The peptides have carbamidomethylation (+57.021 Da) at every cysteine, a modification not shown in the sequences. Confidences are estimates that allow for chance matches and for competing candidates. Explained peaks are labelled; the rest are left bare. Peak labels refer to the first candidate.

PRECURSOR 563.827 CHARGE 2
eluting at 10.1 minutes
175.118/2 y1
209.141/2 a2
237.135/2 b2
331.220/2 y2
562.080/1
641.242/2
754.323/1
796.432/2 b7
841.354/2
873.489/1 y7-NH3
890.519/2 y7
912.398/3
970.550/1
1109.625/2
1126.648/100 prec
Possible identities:
1) HVVFLAERR	90%
Modified residues: none
Calculated mass: 1125.6407 Da
Matched intensity: 90%

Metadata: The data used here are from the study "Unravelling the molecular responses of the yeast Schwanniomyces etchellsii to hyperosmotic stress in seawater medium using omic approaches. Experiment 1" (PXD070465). Sample conditions: organism: Schwanniomyces etchellsii; strain: CECT 11406; material: yeast cells. Proteins were cut into peptides with trypsin. Spectrometer: TripleTOF 6600+.